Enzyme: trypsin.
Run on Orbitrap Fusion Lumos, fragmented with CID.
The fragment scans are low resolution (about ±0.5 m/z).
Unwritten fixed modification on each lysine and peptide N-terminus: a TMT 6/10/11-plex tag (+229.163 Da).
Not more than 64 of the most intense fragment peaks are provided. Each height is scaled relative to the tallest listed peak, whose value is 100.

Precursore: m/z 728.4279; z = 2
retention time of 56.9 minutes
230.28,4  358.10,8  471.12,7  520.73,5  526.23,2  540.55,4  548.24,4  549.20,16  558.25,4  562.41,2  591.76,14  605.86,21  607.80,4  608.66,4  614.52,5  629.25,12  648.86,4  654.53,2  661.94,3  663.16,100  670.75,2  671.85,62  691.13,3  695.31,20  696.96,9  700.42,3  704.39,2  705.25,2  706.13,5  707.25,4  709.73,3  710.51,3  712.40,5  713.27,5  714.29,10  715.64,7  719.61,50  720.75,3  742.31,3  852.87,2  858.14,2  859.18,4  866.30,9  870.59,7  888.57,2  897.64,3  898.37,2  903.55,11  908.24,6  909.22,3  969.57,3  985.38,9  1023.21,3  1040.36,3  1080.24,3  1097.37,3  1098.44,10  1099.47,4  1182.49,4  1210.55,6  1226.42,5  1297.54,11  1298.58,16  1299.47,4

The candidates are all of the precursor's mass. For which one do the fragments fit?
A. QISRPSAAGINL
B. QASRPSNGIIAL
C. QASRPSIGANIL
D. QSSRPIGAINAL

Option A. b and y ions matched: 16 for A, 4 for B, 8 for C and 6 for D.

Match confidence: 99%
Peak assignments: 663.16 [b11^2], 719.61 [precursor-H2O^2], 605.86 [b10^2], 549.20 [b9^2], 714.29 [b4], 1098.44 [y11], 985.38 [y10], 358.10 [b1], 471.12 [b2], 1210.55 [b10], 1099.47 [y11+i], 969.57 [b7], 742.31 [y8], 1040.36 [b8], 1097.37 [b9]